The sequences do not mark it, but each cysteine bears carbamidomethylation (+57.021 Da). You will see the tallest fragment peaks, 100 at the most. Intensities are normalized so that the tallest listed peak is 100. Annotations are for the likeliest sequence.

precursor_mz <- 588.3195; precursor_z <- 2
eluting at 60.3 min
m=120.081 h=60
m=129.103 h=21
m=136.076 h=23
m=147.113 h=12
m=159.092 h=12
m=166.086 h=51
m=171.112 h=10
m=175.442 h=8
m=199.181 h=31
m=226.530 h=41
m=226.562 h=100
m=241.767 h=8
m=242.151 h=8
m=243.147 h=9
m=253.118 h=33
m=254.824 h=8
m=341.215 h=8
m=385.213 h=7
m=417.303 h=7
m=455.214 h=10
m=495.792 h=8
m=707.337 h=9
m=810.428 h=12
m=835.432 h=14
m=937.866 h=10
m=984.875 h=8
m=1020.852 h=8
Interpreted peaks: 120.081 = F immonium; 166.086 = y1; 199.181 = a2; 243.147 = internal-NK; 253.118 = y2; 341.215 = b3; 455.214 = internal-PEDI; 707.337 = y6; 810.428 = b7; 835.432 = y7
Call: LLNKPEDISF (prob. 99%)
Formula: C54H86N12O17
Calculated monoisotopic mass: 1174.6234 Da
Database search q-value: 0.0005
Stretches of unproven order: L1-N3, P5-D7

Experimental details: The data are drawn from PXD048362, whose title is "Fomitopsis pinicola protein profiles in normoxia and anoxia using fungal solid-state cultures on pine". Derived from Fomitopsis pinicola. enzyme=trypsin. MS instrument: Orbitrap Exploris 480.